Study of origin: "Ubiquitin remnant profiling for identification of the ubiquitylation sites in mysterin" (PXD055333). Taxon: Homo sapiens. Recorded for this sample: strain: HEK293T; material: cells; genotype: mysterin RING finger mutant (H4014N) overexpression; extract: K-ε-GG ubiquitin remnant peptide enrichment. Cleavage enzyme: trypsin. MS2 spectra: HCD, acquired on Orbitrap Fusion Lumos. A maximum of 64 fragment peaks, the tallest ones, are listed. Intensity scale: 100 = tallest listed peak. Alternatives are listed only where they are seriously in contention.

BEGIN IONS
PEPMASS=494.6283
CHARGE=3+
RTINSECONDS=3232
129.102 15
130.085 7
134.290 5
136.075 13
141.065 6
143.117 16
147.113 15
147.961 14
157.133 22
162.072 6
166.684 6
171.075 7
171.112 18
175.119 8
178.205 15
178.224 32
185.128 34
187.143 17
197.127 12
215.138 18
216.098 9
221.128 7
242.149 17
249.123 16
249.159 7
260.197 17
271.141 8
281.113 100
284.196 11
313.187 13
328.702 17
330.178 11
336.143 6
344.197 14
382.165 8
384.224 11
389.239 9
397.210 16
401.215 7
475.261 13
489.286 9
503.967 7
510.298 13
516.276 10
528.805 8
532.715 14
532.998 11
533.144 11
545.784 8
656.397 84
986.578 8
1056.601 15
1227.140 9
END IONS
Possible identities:
1. IAVAAASK(+114.04)PAVEIK, probability 0.99
Modified residues: a diglycine remnant of ubiquitin on K8 | Monoisotopic mass: 1480.8613 Da | Backbone bonds with an ion: 7 of 13 | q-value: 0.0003 | From protein: Cellular retinoic acid-binding protein 2 (CRABP2, P29373) | Protein positions: 32-45 | Taxon: Homo sapiens | Stretches of unproven order: I1-A2, A6-K8, P9-V11
Assignments:
- 656.397: y6
- 185.128: b2
- 157.133: a2
- 328.702: y6++
- 242.149: internal AVA
- 260.197: y2
- 397.210: internal PAVE
- 129.102: y1-H2O
- 1056.601: y9
- 147.113: y1
- 313.187: internal AVAA
- 284.196: b3
- 389.239: y3
- 528.805: y9++
- 130.085: y1-NH3
- 401.215: internal ASK(+114.04)